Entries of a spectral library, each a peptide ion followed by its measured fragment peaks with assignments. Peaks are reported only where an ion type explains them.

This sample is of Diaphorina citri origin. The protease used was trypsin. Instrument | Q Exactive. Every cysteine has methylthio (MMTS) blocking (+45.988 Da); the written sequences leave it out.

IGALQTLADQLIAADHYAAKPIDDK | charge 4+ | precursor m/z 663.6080
* 185.128/160 internal AL
* 187.071/123 internal AD
* 187.144/316 internal TL-CO
* 197.128/232 internal TL-H2O
* 200.139/230 internal AK
* 212.103/125 internal QT-H2O
* 215.139/247 internal TL
* 230.113/139 internal QT
* 242.149/834 b3
* 244.092/393 internal DQ
* 253.093/215 internal DH
* 262.139/701 y2
* 301.128/122 internal HY
* 315.130/292 internal ADQ
* 324.131/148 internal ADH
* 325.188/206 internal LQT-H2O
* 326.172/220 internal PID
* 327.239/215 a4
* 343.197/116 internal LQT
* 355.234/191 b4
* 370.208/158 internal GALQ
* 377.165/391 y3
* 395.166/195 internal AADH
* 401.203/175 internal TLAD
* 428.213/185 internal LADQ
* 441.197/274 internal PIDD
* 483.293/232 b5
* 487.193/108 internal ADHY
* 490.248/124 y4
* 566.331/260 b6-H2O
* 569.294/154 y5-H2O
* 579.294/257 y10²⁺
* 584.338/172 b6
* 587.303/974 y5
* 636.820/117 y11²⁺
* 672.331/401 y12²⁺
* 679.414/135 b7-H2O
* 697.420/165 b7
* 707.852/999 y13²⁺
* 715.397/210 y6
* 755.389/169 y14-H2O²⁺
* 764.393/901 y14²⁺
* 786.428/240 y7
* 820.937/232 y15²⁺
* 857.471/531 y8
* 883.485/217 b9
* 942.484/170 y17²⁺
* 977.997/126 y18²⁺
* 978.498/165 y18²⁺ M+1
* 993.538/177 b10-H2O
* 994.520/188 b10-NH3
* 1011.552/394 b10
* 1020.534/320 y9
* 1085.067/119 y20²⁺
* 1414.677/162 y13
Confidence: confident